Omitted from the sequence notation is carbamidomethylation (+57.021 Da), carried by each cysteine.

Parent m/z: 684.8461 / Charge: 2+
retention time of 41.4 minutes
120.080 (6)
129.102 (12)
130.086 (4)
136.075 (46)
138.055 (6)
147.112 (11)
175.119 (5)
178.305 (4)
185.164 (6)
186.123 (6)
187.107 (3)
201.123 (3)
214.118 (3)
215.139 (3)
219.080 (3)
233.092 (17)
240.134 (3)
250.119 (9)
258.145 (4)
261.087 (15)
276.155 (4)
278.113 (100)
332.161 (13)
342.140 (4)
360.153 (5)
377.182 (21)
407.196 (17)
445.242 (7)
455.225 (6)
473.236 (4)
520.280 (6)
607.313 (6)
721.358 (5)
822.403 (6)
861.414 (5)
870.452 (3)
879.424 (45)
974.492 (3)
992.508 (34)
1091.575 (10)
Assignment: YNVLGTNSIMEK [99%]
Molecular formula: C59H97N15O20S
Error: +1.6 ppm
Matched intensity: 81%
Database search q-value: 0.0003
Neutral mass: 1367.678 Da
Order not shown by the fragments: Y1-N2
Peak assignments: 129.10 (y_1-H2O) | 130.09 (y_1-NH3) | 136.08 (imm. Y) | 147.11 (y_1) | 186.12 (internal-NV-CO) | 201.12 (internal-SI) | 214.12 (internal-NV) | 250.12 (a_2) | 258.15 (y_2-H2O) | 261.09 (b_2-NH3) | 276.16 (y_2) | 278.11 (b_2) | 360.15 (b_3-NH3) | 377.18 (b_3) | 407.20 (y_3) | 473.24 (b_4-NH3) | 520.28 (y_4) | 607.31 (y_5) | 721.36 (y_6) | 822.40 (y_7) | 861.41 (y_8-H2O) | 879.42 (y_8) | 974.49 (y_9-H2O) | 992.51 (y_9) | 1091.58 (y_10)

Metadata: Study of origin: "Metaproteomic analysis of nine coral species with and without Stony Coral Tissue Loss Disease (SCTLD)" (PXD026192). Sample conditions: organism: Dichocoenia stokesii; material: coral nubbin (tissue with skeleton). Proteins were subjected to digestion with trypsin. The mass spectrometer used for acquisition was Orbitrap Fusion Lumos.